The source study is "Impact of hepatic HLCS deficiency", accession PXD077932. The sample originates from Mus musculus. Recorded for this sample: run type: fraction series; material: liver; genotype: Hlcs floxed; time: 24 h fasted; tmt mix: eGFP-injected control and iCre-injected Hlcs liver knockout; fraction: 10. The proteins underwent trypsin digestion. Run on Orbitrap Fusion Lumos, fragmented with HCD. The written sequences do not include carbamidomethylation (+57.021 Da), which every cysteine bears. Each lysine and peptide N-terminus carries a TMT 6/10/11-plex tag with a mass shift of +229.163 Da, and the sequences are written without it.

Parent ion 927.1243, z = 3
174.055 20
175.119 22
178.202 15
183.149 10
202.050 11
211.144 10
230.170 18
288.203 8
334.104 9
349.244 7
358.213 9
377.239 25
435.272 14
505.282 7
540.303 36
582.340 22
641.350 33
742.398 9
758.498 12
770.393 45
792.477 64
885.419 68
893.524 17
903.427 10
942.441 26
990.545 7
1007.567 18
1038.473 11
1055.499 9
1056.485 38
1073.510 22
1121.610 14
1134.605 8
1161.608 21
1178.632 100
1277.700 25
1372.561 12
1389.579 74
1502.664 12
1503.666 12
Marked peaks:
175.12: y1
288.20: y2
435.27: y3
582.34: y4
792.48: y6
893.52: y7
1007.57: y8
1121.61: y9
1178.63: y10
1277.70: y11
377.24: b1
540.30: b2
641.35: b3
770.39: b4
885.42: b5
942.44: b6
1056.49: b7
1389.58: b9
1502.66: b10
990.55: y8-NH3
1161.61: y10-NH3
1038.47: b7-H2O
1372.56: b9-NH3
349.24: a1
742.40: a4
183.15: int(PI-CO)
211.14: int(PI)
334.10: int(W[Dioxidation]D)
358.21: int(PIF)
505.28: int(PIFF)
230.17: intact tag
1503.67: b10 iso1
Best hit: FYTEDGNW[Dioxidation]DLVGNNTPIFFIR
Confidence in the match: strong, 90%
Molecular formula: C126[13C]4H184N29[15N]O38
Precursor mass error: +0.7 ppm
Matched intensity: 88%
Bond coverage: 18 of 20
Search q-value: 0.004
Neutral mass: 2778.351 Da
Residues the ladder does not order: W8-D9, P16-I17